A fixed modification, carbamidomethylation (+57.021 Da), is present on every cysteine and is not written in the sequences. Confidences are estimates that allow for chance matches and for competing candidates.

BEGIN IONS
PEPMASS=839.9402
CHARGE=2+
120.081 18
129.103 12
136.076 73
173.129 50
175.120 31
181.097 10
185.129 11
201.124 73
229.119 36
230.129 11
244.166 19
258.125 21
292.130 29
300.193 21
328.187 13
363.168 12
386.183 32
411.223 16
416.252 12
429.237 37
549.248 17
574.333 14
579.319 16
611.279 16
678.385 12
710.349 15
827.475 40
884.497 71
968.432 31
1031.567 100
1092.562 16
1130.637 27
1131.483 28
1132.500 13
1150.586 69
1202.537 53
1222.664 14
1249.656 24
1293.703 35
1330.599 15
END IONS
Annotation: 175.120 = y1 +R | 574.333 = y6 | 827.475 = y9 +PGV | 884.497 = y10 +G | 1031.567 = y11 +F | 1130.637 = y12 +V | 1293.703 = y13 +Y | 258.125 = b2 +AW | 386.183 = b3 +Q | 549.248 = b4 +Y | 230.129 = a2 | 173.129 = internal TV-CO | 201.124 = internal TV | 292.130 = internal QY | 120.081 = imm F | 136.076 = imm Y
Suggested sequence: AWQYVFGPGVGATVAR
How sure: near certain
Modifications: none; Elemental formula: C79H115N21O20; Intensity explained: 55%; Bond coverage: 8 of 15; Protein match: histidine kinase (kdpD2, A0ABY3YWL3); Protein positions: 329-344; Precursor neutral mass: 1677.866 Da; Stretches of unproven order: A1-W2, P8-V10, G11-A15

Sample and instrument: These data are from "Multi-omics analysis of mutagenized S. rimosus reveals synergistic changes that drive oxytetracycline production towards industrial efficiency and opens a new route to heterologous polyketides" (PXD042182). The sample derives from Streptomyces rimosus subsp. rimosus. Multi-omics comparison of wild-type Streptomyces rimosus with a classical-mutagenesis oxytetracycline hyperproducer, and a derivative in which the oxytetracycline cluster was deleted, grown in mannitol minimal medium. Label-free proteomes were taken during the oxytetracycline production phase (24 h) in biological triplicates. The runs here are MaxQuant peak-list partitions that each contain spectra from all samples. Experimental condition: material: cells. Protein digestion was performed with trypsin. Instrument of acquisition: Q Exactive HF. The peak lists were processed by MaxQuant, which moves fragments of known charge to their 1+ m/z.